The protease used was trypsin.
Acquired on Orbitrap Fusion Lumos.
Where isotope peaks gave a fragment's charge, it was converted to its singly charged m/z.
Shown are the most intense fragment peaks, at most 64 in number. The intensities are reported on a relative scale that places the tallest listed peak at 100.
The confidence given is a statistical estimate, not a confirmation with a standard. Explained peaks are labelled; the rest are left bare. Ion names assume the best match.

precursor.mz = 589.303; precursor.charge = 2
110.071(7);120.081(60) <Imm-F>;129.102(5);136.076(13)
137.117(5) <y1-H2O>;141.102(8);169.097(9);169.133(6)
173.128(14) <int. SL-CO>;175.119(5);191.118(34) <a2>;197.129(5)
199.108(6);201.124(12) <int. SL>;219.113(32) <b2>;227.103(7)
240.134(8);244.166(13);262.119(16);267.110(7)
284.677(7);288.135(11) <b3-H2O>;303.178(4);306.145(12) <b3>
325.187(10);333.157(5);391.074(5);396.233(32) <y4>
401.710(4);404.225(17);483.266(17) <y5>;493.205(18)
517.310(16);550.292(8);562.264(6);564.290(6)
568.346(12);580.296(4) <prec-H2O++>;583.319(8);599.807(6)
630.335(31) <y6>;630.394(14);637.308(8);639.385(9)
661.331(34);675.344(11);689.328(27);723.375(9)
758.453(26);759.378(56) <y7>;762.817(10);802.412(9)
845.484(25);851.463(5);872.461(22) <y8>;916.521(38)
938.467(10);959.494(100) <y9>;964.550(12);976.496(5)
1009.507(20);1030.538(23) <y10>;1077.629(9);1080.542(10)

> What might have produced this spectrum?
  FASLEFSPGSK[+8.0142], probability 99%

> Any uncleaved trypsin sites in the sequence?
No, none.

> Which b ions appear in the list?
b2 and b3.